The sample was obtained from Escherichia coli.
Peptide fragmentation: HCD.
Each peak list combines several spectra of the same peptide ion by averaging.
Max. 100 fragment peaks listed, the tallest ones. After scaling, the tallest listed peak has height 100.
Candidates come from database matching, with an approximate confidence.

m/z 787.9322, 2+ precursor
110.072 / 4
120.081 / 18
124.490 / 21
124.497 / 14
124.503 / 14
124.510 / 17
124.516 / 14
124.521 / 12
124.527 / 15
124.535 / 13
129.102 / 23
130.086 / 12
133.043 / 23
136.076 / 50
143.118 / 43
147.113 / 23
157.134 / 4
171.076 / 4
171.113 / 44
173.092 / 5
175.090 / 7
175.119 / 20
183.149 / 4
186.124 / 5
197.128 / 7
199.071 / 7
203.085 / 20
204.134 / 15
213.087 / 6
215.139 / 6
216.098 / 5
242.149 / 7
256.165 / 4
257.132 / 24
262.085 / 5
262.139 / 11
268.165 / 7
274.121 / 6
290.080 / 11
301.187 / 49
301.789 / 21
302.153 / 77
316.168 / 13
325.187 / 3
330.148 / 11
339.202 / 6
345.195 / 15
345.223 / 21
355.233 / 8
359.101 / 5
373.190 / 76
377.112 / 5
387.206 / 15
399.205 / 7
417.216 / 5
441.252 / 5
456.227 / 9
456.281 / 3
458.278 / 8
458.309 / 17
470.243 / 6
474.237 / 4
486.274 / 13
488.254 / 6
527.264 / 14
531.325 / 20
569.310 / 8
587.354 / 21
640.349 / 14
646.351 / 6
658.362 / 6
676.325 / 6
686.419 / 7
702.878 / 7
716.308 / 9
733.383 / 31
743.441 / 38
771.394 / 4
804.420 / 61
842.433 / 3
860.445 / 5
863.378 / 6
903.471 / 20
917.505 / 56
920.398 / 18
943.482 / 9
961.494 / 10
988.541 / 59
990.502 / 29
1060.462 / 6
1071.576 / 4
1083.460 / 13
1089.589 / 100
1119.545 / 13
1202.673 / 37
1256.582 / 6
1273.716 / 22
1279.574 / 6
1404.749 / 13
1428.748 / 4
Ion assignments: 147.113 = y1; 262.139 = y2; 531.325 = y4; 646.351 = y5; 733.383 = y6; 804.420 = y7; 917.505 = y8; 988.541 = y9; 1089.589 = y10; 1202.673 = y11; 1273.716 = y12; 1404.749 = y13; 702.878 = y13++; 171.113 = b2; 302.153 = b3; 373.190 = b4; 486.274 = b5; 658.362 = b7; 1428.748 = b14; 129.102 = y1-H2O; 130.086 = y1-NH3; 1071.576 = y10-H2O; 569.310 = b6-H2O; 640.349 = b7-H2O; 143.118 = a2; 345.195 = a4; 458.278 = a5; 173.092 = int(TA); 175.090 = int(MA-CO); 197.128 = int(LT-H2O); 203.085 = int(MA); 215.139 = int(LT); 256.165 = int(ALA); 316.168 = int(MAL); 417.216 = int(MALT)
Peptide: AVMALTALASDRIDK
Match probability: 99%
PTMs: none
Matched intensity: 52%
Backbone bonds with an ion: 12 of 14
Order taken from the database: A1-V2, R12-I13